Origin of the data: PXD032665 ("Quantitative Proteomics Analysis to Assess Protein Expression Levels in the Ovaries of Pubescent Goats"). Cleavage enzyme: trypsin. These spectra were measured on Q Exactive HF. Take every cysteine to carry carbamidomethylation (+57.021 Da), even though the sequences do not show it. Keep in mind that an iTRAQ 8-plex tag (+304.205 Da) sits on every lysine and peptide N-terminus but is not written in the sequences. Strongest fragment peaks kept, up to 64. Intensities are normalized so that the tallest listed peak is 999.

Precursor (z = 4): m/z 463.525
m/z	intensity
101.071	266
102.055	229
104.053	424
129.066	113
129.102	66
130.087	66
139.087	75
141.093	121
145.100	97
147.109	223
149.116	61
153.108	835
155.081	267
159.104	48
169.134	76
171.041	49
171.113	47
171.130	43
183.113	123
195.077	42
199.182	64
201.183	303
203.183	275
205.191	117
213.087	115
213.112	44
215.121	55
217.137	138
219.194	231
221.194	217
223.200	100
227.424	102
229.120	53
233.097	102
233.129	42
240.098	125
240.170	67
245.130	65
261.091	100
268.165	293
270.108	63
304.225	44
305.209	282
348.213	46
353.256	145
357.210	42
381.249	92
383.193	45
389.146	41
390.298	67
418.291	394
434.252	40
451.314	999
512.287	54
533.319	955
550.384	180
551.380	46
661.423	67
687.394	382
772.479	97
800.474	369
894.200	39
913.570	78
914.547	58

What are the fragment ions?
{"y1": 451.314, "b2": 533.319, "imm(M)": 104.053, "b1": 418.291, "b4": 687.394, "b5": 800.474, "int(PGL)": 268.165, "cleaved tag": 305.209, "imm(Q)": 101.071, "imm(E)": 102.055, "y2": 550.384, "a5": 772.479, "int(PGLI)": 381.249, "b6": 913.570, "y3-NH3": 661.423, "a1": 390.298, "int(DPG)": 270.108, "int(PGLIM)": 512.287, "int(MEQ)": 389.146}

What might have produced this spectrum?
LDPGLIMEQVK
Probability: 0.99
Other possibilities: none in contention

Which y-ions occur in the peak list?
y1 and y2.

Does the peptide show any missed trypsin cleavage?
Missed sites: 0.